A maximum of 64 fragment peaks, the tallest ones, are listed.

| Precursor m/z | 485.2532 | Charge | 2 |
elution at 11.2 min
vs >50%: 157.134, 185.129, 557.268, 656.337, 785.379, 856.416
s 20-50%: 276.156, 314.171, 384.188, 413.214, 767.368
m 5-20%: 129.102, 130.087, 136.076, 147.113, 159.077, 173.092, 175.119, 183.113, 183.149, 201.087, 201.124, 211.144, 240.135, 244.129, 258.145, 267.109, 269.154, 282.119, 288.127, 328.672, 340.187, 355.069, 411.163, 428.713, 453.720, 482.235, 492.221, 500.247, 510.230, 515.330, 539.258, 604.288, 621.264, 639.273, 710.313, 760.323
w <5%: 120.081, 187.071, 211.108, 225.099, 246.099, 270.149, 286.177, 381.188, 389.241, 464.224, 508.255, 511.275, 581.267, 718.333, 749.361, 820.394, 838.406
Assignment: LAEVGSHEK (0.99)
Modifications: none
Calculated monoisotopic mass: 968.4927 Da
Mass error: -0.9 ppm
Share of listed intensity explained: 77%
Bond coverage: 8 of 8
From protein: Membrane-associated tyrosine- and threonine-specific cdc2-inhibitory kinase (PKMYT1, Q99640)
Residues: 155-163
Order not fixed by the main ion series: none
Fragment annotation: y1 (147.113); y2 (276.156); y3 (413.214); y4 (500.247); y5 (557.268); y6 (656.337); y6 2+ (328.672); y7 (785.379); y8 (856.416); y8 2+ (428.713); b2 (185.129); b3 (314.171); y1-H2O (129.102); y1-NH3 (130.087); y2-H2O (258.145); y4-H2O (482.235); y5-H2O (539.258); y7-H2O (767.368); y7-H2O 2+ (384.188); y8-H2O (838.406); a2 (157.134); a3 (286.177); internal-AE-CO (173.092); internal-AE (201.087); internal-SH (225.099); internal-VGS (244.129); internal-HE (267.109); internal-GSH (282.119); internal-VGSH (381.188); internal-GSHE (411.163)

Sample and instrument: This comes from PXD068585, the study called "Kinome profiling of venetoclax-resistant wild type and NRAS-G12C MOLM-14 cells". The biological material was derived from Homo sapiens. The study asks how acute myeloid leukemia cells become resistant to venetoclax and gilteritinib, with RAS pathway stimulation as the suspected cause. Kinome profiling by multiplexed kinase inhibitor bead enrichment compared MOLM-14 cells with wild type or G12C-mutant NRAS, either treatment-naive or venetoclax resistant. Sample details: strain: MOLM-14; material: cells; genotype: NRAS G12C; extract: multiplexed kinase inhibitor bead enrichment. Protein cleavage by trypsin. Note that the data were acquired on Q Exactive HF with HCD fragmentation.